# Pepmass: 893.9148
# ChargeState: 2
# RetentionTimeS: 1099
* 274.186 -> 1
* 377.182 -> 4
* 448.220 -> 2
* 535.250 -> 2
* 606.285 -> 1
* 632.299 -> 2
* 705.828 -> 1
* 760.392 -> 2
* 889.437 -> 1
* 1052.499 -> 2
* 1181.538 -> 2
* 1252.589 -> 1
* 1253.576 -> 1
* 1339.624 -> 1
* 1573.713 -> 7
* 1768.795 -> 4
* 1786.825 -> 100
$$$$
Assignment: NVYASAEYEKNDEVR (prob. 99%)
PTMs: none
Monoisotopic mass: 1785.8170 Da
Intensity explained: 96%
Cleavages seen: 10 of 14
Termini: one end was not made by the enzyme
Order not fixed by the main ion series: N1-V2, N11-E13, V14-R15
Assigned peaks: 274.186 y2, 377.182 b3, 448.220 b4, 535.250 b5, 606.285 b6, 632.299 y5, 705.828 y12^2, 760.392 y6, 889.437 y7, 1052.499 y8, 1181.538 y9, 1252.589 y10, 1339.624 y11, 1573.713 y13, 1786.825 precursor

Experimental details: The biological source of the sample is Caulobacter vibrioides NA1000. Experimental condition: strain: NA1000; medium: PYE. Proteins were proteolysed with trypsin. Data acquired on timsTOF Pro.